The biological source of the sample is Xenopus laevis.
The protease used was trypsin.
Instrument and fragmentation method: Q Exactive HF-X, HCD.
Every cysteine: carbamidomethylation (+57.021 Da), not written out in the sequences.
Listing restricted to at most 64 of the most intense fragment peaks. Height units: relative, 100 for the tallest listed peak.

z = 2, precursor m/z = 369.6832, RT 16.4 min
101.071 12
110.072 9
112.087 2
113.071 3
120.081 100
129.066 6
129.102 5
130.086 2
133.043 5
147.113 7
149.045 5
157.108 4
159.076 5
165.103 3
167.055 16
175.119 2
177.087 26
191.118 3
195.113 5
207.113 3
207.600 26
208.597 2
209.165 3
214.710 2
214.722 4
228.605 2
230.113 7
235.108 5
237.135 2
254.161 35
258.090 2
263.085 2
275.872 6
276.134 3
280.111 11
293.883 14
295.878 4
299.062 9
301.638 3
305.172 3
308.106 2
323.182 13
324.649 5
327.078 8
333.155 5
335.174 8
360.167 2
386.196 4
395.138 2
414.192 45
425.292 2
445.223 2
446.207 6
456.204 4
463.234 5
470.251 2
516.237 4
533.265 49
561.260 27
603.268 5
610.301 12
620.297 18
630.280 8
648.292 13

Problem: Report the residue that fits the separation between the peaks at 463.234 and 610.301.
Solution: Observed 147.067, residue mass 147.068, matched to phenylalanine (F).

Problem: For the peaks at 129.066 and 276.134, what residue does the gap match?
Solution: Taking the difference yields 147.068, in agreement with phenylalanine (F), residue mass 147.068.

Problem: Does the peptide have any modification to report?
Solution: No modification to report.

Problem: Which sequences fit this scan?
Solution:
#1 GAFQGMK - strong

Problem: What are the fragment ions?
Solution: a_2+ = 101.071; imm. F = 120.081; b_2+ = 129.066; y_1-H2O+ = 129.102; y_1-NH3+ = 130.086; y_1+ = 147.113; b_3+ = 276.134; int. FQG = 333.155; y_3+ = 335.174; y_4-H2O+ = 445.223; y_4-NH3+ = 446.207; y_4+ = 463.234; y_5+ = 610.301

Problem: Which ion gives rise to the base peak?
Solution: Assignment for m/z 120.081: imm. F, i.e. the immonium ion of phenylalanine.

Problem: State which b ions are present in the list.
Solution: b2 and b3.